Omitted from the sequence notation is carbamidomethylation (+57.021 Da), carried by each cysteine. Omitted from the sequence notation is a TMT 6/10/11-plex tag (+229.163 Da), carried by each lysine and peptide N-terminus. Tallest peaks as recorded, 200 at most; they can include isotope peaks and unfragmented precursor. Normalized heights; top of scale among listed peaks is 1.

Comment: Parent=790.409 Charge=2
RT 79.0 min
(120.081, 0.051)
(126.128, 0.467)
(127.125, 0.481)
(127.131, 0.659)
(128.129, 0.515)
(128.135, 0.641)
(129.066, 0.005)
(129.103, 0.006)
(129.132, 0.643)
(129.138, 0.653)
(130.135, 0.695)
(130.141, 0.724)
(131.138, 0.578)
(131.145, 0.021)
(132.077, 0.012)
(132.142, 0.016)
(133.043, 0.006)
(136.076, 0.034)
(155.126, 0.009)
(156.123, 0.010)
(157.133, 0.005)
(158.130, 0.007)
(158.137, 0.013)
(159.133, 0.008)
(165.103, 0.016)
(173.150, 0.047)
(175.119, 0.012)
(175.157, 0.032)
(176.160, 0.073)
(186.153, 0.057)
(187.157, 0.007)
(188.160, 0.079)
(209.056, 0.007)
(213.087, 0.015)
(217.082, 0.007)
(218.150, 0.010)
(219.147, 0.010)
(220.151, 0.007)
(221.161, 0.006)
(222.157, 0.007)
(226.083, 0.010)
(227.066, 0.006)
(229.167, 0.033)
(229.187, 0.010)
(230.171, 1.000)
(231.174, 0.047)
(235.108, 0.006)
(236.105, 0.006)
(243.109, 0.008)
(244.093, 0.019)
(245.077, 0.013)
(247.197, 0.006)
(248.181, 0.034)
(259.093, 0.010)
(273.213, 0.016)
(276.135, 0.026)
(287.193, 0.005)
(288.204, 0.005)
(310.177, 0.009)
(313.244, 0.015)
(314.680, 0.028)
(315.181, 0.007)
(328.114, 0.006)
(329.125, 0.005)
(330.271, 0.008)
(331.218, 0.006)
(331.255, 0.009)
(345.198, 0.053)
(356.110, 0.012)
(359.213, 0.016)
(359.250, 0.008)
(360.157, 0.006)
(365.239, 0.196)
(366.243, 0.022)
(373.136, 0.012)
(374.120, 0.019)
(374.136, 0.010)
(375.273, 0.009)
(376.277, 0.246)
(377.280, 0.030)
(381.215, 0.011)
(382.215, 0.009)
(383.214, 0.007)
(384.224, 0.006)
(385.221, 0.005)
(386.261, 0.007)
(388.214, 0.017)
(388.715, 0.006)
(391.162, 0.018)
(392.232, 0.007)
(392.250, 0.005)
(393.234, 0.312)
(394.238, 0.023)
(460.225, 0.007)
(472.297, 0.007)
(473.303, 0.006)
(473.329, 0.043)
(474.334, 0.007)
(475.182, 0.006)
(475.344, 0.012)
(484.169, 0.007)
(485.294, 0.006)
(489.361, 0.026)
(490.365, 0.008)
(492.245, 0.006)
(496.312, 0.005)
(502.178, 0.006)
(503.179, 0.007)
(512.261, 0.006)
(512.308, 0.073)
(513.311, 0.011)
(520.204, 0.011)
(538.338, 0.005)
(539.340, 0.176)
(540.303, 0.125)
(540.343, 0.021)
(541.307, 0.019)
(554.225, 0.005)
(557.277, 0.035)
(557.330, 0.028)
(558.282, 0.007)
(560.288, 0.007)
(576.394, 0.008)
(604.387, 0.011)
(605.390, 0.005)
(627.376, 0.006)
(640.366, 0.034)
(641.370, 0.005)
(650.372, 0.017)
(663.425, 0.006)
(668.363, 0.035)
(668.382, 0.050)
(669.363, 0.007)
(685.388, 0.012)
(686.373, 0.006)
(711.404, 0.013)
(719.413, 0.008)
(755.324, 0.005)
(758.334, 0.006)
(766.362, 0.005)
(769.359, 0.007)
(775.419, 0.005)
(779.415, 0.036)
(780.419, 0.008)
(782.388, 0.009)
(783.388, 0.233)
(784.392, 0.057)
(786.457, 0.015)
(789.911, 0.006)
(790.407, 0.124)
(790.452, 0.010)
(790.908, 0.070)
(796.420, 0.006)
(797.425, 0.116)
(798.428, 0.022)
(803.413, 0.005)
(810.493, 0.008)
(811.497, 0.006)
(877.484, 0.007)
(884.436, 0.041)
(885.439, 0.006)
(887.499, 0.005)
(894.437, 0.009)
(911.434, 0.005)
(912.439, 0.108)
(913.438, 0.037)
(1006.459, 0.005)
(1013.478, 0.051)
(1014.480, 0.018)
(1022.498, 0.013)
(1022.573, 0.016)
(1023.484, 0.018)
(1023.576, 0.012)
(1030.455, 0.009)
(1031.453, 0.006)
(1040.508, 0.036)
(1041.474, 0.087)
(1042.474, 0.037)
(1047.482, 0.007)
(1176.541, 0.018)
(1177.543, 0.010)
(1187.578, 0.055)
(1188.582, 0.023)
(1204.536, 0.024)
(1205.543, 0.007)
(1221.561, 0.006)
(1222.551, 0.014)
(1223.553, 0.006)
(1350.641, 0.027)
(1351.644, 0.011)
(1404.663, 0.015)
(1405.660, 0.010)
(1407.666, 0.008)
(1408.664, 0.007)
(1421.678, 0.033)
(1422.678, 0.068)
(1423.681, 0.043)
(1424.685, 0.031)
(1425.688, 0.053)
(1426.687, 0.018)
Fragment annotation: 376.277 y1; 539.340 y2; 668.382 y3; 797.425 y4; 1040.508 y6; 1187.578 y7; 393.234 b1; 540.303 b2; 668.363 b3; 783.388 b4; 912.439 b5; 1041.474 b6; 1204.536 b7; 359.250 y1-NH3; 650.372 y3-H2O; 779.415 y4-H2O; 1022.498 y6-H2O; 1023.484 y6-NH3; 766.362 b4-NH3; 365.239 a1; 512.308 a2; 640.366 a3; 884.436 a5; 1013.478 a6; 1176.541 a7; 790.407 precursor++; 217.082 int. DE-CO; 227.066 int. DE-H2O; 244.093 int. QD; 245.077 int. DE; 259.093 int. EE; 276.135 int. FQ; 356.110 int. DEE-H2O; 373.136 int. QDE; 374.120 int. DEE; 391.162 int. FQD; 502.178 int. QDEE; 520.204 int. FQDE; 120.081 imm F; 136.076 imm Y; 230.171 cleaved tag; 126.128 reporter; 127.125 reporter; 127.131 reporter; 128.129 reporter; 128.135 reporter; 129.132 reporter; 129.138 reporter; 130.135 reporter; 130.141 reporter; 131.138 reporter; 131.145 reporter; 132.142 reporter isotope; 231.174 cleaved tag isotope; 366.243 a1 isotope; 377.280 y1 isotope; 394.238 b1 isotope; 513.311 a2 isotope; 540.343 y2 isotope; 541.307 b2 isotope; 641.370 a3 isotope; 669.363 b3 isotope; 780.419 y4-H2O isotope; 784.392 b4 isotope; 790.908 precursor++ isotope; 798.428 y4 isotope; 885.439 a5 isotope; 913.438 b5 isotope; 1014.480 a6 isotope; 1042.474 b6 isotope; 1177.543 a7 isotope; 1188.582 y7 isotope; 1205.543 b7 isotope
Matches:
* YFQDEEYK [high]
Modifications: only the fixed ones
Elemental formula: C68[13C]8H108N12[15N]2O22
Monoisotopic mass: 1578.7972 Da
Bond coverage: 7 of 7
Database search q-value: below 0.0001
From protein: Synaptic vesicle glycoprotein 2B (Sv2b, Q8BG39)
Precursor neutral mass: 1578.803 Da

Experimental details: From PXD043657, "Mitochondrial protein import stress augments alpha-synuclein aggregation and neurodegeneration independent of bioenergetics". Species of origin: Mus musculus. Enzyme: trypsin. MS used: Orbitrap Fusion Lumos.